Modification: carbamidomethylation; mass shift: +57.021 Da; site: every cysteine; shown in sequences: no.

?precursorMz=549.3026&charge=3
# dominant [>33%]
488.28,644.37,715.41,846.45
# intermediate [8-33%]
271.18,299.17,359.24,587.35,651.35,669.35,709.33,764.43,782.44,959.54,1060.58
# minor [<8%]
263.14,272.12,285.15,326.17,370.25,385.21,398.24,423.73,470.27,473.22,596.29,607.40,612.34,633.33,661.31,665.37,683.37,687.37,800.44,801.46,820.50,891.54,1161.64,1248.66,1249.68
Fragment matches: 271.18 (a4), 299.17 (b4), 359.24 (y3), 370.25 (a5), 398.24 (b5), 423.73 (y8^2), 470.27 (y4-H2O), 488.28 (y4), 587.35 (y5), 644.37 (y6), 665.37 (y13-H2O^2), 669.35 (b8-H2O), 687.37 (b8), 715.41 (y7), 782.44 (b9-H2O), 846.45 (y8), 959.54 (y9), 1060.58 (y10), 1161.64 (y11), 1248.66 (y12)
Best candidate: GLGAVSTTLMAGVELAR - near certain
Chemical formula: C70H124N20O23S | Precursor error: -0.6 ppm | Explained intensity: 81% | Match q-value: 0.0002 | Protein: Myo-inositol-1-phosphate synthase (MXAN_0452, Q1DF51) | Protein positions: 20-36 | Organism: Myxococcus xanthus | Observed mass: 1644.886 Da | Peptide ends: one end was not made by the enzyme

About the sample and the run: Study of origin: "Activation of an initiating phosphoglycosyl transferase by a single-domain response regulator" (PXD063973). Species sampled: Myxococcus xanthus DK 1622. Experimental condition: strain: DK1622 background; material: cells. The proteins had been digested by trypsin. Instrument: Orbitrap Exploris 480; fragmentation: HCD.